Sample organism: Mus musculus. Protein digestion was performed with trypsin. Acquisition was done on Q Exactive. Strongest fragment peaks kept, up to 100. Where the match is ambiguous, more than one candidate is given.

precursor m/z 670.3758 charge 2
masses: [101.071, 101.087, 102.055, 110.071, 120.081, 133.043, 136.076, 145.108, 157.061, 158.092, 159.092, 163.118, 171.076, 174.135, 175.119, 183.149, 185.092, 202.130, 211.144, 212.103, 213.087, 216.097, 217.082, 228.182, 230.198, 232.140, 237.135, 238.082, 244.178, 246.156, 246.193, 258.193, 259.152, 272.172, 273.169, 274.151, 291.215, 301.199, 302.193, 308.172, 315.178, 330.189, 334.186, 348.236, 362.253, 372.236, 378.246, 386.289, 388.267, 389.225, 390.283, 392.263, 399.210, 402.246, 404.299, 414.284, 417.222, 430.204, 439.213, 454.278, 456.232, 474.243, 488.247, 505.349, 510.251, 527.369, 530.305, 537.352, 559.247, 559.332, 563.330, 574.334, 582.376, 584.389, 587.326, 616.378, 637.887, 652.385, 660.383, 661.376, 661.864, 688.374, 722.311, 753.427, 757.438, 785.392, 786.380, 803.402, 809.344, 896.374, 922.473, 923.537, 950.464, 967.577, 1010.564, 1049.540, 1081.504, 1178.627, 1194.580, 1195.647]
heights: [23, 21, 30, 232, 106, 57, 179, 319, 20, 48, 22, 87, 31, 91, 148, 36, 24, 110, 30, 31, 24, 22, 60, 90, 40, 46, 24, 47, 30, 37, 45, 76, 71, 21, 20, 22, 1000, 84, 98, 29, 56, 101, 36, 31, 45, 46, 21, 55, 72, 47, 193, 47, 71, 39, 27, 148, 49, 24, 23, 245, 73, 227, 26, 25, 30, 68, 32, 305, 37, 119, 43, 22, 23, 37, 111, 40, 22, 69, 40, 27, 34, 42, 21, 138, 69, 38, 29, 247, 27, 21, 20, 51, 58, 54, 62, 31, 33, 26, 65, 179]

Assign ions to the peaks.
y1+ at 291.215, y2+ at 390.283, y3+ at 537.352, y4+ at 652.385, y5+ at 753.427, y7+ at 923.537, y8+ at 1010.564, b1+ at 202.130, b2+ at 330.189, b3+ at 417.222, b4+ at 474.243, b5+ at 587.326, b6+ at 688.374, b7+ at 803.402, b8+ at 950.464, b9+ at 1049.540, b3-H2O+ at 399.210, b4-H2O+ at 456.232, b7-H2O+ at 785.392, b7-NH3+ at 786.380, a1+ at 174.135, a2+ at 302.193, a3+ at 389.225, a5+ at 559.332, a6+ at 660.383, a8+ at 922.473, precursor-H2O++ at 661.376, precursor-NH3++ at 661.864, internal QS at 216.097, internal TD at 217.082, Imm-Q at 101.071, Imm-F at 120.081, cleaved tag at 145.108

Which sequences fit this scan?
[+144.1021]-GQSGITDFVK[+144.1021] - 99%

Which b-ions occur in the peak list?
b1, b2, b3, b4, b5, b6, b7, b8 and b9.

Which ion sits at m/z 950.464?
m/z 950.464, ion b8+, the first 8 residues (GQSGITDF), charge 1+.

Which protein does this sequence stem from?
L-lactate dehydrogenase C chain (Ldhc, P00342), residues 296 to 305.

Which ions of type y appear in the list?
y1, y2, y3, y4, y5, y7 and y8.